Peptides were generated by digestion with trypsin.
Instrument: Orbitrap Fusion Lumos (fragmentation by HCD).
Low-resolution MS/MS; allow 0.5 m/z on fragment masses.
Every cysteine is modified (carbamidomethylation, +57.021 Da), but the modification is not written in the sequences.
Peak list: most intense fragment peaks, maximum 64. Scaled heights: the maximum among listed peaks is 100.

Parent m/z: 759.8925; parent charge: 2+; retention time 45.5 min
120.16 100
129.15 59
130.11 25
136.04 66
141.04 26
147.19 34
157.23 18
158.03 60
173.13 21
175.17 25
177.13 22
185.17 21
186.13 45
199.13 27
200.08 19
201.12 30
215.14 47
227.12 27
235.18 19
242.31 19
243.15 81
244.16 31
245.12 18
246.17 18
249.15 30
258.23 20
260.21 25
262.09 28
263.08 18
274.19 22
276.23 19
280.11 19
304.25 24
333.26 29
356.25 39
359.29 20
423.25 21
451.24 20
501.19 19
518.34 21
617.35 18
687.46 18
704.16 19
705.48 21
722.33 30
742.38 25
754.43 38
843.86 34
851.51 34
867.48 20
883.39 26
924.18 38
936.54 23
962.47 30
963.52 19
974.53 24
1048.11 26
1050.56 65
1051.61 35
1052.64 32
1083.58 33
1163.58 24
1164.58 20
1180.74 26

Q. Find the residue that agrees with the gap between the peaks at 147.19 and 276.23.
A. They sit 129.04 apart, and that matches glutamate (E) (residue mass 129.04).

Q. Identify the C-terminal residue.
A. The residue is lysine (K).

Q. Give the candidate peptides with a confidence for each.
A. ELLIAQEGFNQEK (confidence 99%)

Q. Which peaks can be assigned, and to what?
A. 120.16 Imm-F | 243.15 b2 | 1050.56 y9 | 129.15 y1-H2O | 215.14 a2 | 356.25 b3 | 1051.61 y9 iso1 | 147.19 y1 | 851.51 y7 | 722.33 y6 | 1163.58 y10 | 518.34 y4 | 451.24 b4-H2O | 258.23 y2-H2O | 1164.58 y10 iso1 | 276.23 y2